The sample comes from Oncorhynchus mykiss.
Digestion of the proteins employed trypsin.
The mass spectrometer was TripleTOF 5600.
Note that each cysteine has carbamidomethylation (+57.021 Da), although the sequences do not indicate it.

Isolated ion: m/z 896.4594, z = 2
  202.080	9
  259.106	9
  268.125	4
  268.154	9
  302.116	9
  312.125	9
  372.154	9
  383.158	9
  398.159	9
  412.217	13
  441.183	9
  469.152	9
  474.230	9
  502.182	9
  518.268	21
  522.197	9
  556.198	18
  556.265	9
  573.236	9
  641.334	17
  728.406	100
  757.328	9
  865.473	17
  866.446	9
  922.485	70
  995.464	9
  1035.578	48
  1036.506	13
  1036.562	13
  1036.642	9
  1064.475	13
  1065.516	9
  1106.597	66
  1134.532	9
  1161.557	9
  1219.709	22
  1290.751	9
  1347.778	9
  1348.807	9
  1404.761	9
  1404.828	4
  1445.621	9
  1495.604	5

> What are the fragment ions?
518.27 -> y(6); 728.41 -> y(8) +PL; 865.47 -> y(9) +H; 922.49 -> y(10) +G; 1035.58 -> y(11) +I; 1106.60 -> y(12) +A; 1219.71 -> y(13) +I; 1290.75 -> y(14) +A; 1404.76 -> y(16) +GG; 202.08 -> b(2) +SN; 502.18 -> b(6); 573.24 -> b(7) +A; 1161.56 -> b(13); 556.20 -> b(7)-NH3

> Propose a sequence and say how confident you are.
SNADGGAIAIGHPLGASGAR
Match probability: 99%

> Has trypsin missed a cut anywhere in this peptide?
It has none.

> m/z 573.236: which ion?
m/z 573.236 is assigned as b(7), that is, the first 7 residues (SNADGGA), charge 1+.

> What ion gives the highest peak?
You are looking at y(8) at m/z 728.406, which corresponds to the last 8 residues (PLGASGAR), charge 1+.

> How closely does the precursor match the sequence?
The m/z calculates to 896.4585, so the error is +1.1 ppm.